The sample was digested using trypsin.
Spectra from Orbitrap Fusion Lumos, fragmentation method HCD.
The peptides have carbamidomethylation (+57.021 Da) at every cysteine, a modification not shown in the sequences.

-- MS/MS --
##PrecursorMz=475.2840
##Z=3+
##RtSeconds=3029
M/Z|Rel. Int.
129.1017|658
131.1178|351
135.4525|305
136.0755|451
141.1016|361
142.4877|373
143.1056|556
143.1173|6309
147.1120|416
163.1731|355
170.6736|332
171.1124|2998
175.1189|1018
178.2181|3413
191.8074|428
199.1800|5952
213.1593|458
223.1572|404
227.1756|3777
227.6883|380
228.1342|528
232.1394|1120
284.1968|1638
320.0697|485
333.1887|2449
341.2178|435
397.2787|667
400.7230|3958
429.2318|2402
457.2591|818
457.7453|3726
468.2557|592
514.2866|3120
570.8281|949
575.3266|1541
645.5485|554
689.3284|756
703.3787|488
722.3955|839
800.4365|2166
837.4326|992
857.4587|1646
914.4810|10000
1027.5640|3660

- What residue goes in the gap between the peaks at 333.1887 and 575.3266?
  The observed gap, 242.1379, agrees with the residue mass of lysine (K) with a diglycine remnant of ubiquitin, 242.1379.

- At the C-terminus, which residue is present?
  Arginine, i.e. R.

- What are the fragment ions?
  y1 175.1189
y3 333.1887
y4 575.3266
y5 703.3787
y6 800.4365
y6²⁺ 400.7230
y7 857.4587
y7²⁺ 429.2318
y8 914.4810
y8²⁺ 457.7453
y9 1027.5640
y9²⁺ 514.2866
y10²⁺ 570.8281
b2 171.1124
b3 284.1968
b4 397.2787
a2 143.1173
internal IL-CO 199.1800
internal VI 213.1593
internal IL 227.1756
internal IGG 228.1342
internal LIGG 341.2178
internal PQK[+114.0429] 468.2557

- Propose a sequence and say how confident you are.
  AVILIGGPQK[+114.0429]GTR - confident, 99%

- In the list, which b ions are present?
  b2, b3 and b4.

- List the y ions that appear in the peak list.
  y1, y3, y4, y5, y6, y7, y8, y9 and y10.

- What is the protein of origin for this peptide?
  Mannose-1-phosphate guanylyltransferase regulatory subunit alpha (GMPPA, Q96IJ6), residues 4 to 16.

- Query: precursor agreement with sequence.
  That is an error of -0.4 ppm, since the calculated m/z is 475.2842.